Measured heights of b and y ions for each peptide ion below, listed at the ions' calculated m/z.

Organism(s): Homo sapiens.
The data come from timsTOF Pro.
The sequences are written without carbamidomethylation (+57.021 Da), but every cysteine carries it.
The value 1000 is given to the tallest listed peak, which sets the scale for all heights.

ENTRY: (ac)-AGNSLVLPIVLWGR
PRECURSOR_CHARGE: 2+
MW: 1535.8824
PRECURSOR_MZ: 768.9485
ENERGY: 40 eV
372.151:482 "b4"
418.220:411 "y3"
485.235:950 "b5"
531.304:440 "y4"
584.304:482 "b6"
630.372:589 "y5"
840.509:1000 "y7"
953.593:815 "y8"
1052.661:922 "y9"
1165.746:496 "y10"
1252.778:220 "y11"

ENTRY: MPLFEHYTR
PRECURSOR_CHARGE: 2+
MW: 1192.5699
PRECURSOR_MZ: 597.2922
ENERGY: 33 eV
276.167:98 "y2"
342.185:198 "b3"
439.230:389 "y3"
489.253:109 "b4"
576.289:886 "y4"
618.296:144 "b5"
705.331:693 "y5"
755.354:96 "b6"
852.400:631 "y6"
918.418:93 "b7"
965.484:1000 "y7"
1019.466:90 "b8"
1062.537:464 "y8"

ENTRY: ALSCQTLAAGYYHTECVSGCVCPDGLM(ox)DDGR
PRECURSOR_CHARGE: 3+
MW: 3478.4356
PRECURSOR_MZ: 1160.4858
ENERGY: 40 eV
576.226:851 "y10^2"
609.230:763 "y5"
779.335:702 "y7"
827.337:1000 "y15^2"
845.419:404 "b8"
913.895:649 "b16^2"
916.456:386 "b9"
1151.446:570 "y10"
1318.019:272 "y23^2"
1524.633:719 "y27^2"